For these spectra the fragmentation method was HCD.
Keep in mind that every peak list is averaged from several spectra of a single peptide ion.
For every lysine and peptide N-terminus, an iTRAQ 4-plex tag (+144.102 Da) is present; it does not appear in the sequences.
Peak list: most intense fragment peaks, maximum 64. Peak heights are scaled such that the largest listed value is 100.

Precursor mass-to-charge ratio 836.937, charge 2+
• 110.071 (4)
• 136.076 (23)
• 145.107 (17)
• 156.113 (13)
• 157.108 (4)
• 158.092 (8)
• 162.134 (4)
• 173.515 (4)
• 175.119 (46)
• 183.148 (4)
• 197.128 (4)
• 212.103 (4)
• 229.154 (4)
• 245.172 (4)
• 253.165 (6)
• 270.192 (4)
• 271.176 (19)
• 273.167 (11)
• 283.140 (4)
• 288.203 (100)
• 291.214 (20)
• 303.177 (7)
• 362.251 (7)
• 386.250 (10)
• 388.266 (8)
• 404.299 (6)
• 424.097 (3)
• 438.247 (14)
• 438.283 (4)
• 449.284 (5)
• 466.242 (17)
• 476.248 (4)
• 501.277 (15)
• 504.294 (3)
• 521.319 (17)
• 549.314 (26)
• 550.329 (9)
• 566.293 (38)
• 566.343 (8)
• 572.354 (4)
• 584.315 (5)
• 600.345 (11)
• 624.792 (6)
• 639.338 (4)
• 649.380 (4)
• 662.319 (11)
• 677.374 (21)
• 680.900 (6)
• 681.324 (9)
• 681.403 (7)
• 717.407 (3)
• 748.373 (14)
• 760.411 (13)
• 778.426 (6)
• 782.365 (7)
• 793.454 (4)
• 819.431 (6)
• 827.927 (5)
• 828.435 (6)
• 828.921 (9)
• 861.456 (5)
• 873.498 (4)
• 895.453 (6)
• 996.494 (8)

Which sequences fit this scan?
QLYQTLTDYDIR, probability 99%

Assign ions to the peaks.
y1 +R 175.119, y2 +I 288.203, y4 +YD 566.293, y5 +D 681.324, y6 +T 782.365, y7 +L 895.453, y8 +T 996.494, b1 +Q 273.167, b2 +L 386.250, b3 +Y 549.314, b4 +Q 677.374, b5 +T 778.426, y1-H2O 157.108, y1-NH3 158.092, y2-H2O 270.192, y2-NH3 271.176, b5-H2O 760.411, b6-H2O 873.498, a1 245.172, a3 521.319, a4 649.380, parent-H2O++ 827.927, immonium Y 136.076, cleaved tag 145.107, parent-H2O++ iso1 828.435

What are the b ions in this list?
b1, b2, b3, b4 and b5.

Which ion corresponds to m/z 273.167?
m/z 273.167 is due to b1, that is, the first residue (Q), charge 1+.

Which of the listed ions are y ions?
y1, y2, y4, y5, y6, y7 and y8.